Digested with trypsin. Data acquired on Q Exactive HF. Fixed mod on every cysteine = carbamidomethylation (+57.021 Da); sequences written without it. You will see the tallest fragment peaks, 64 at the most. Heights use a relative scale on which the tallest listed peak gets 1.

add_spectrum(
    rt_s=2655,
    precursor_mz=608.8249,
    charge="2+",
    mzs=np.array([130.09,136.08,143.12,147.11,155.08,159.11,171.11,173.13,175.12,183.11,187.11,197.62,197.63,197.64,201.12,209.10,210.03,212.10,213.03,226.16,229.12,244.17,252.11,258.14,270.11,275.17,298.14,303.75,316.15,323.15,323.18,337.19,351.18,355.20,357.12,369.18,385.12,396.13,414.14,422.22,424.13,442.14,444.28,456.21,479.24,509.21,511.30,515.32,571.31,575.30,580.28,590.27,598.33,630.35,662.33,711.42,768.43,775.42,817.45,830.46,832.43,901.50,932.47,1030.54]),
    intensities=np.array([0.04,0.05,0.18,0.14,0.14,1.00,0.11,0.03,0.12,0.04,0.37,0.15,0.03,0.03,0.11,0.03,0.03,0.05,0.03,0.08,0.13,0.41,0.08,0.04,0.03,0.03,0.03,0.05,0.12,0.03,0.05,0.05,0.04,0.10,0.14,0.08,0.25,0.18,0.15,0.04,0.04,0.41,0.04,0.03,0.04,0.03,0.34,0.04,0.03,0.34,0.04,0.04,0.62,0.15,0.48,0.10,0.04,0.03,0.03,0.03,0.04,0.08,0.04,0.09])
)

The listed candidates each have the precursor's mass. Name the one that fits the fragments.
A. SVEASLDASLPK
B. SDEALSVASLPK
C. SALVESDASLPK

A, which is SVEASLDASLPK. Per candidate, the matched b and y ions number 10 for A, 4 for B and 5 for C.

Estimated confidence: confident, 99%
Assignments: {"y1 +K": 147.11, "y2 +P": 244.17, "y4 +SL": 444.28, "y5 +A": 515.32, "y6 +D": 630.35, "y8 +SL": 830.46, "y9 +A": 901.50, "y10 +E": 1030.54, "b2 +SV": 187.11, "b3 +E": 316.15, "y1-NH3": 130.09, "y2-H2O": 226.16, "b3-H2O": 298.14, "b4-H2O": 369.18, "b5-H2O": 456.21, "a2": 159.11}